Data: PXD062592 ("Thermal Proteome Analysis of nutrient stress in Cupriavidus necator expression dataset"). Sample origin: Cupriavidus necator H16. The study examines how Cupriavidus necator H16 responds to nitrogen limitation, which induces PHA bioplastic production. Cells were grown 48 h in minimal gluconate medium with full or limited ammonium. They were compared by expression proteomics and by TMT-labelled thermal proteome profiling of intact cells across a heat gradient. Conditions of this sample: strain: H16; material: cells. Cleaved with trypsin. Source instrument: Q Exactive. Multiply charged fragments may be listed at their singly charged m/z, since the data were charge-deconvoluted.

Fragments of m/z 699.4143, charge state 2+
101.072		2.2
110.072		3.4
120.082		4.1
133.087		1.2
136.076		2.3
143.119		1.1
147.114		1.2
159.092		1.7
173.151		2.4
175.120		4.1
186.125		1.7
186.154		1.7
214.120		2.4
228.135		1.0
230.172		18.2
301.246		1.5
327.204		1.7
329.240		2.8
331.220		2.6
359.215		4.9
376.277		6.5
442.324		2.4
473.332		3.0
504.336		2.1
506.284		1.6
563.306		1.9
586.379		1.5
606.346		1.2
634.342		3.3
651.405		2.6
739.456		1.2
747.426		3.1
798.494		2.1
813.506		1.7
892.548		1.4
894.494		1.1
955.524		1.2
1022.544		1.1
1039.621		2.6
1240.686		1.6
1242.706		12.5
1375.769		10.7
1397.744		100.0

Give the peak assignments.
m/z 101.07: imm. Q
m/z 120.08: imm. F
m/z 230.17: tag ion
m/z 331.22: a1
m/z 359.22: b1
m/z 376.28: y1
m/z 504.34: y2
m/z 506.28: b2
m/z 563.31: b3
m/z 606.35: a4
m/z 634.34: b4
m/z 651.41: y3
m/z 747.43: b5
m/z 892.55: y6
m/z 894.49: b6
m/z 1039.62: y7

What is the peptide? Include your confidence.
(+229.16)-EFGALFQK(+229.16) 0.99

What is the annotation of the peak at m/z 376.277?
What appears at m/z 376.277 is y1, namely the last residue (K), charge 1+.

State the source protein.
Carboxymuconolactone decarboxylase family protein (H16_B1405, Q0K1D0), residues 20 to 27; number of other genes with the same peptide: 1.

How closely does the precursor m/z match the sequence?
From the calculated m/z, 699.4133, an error of +1.4 ppm follows.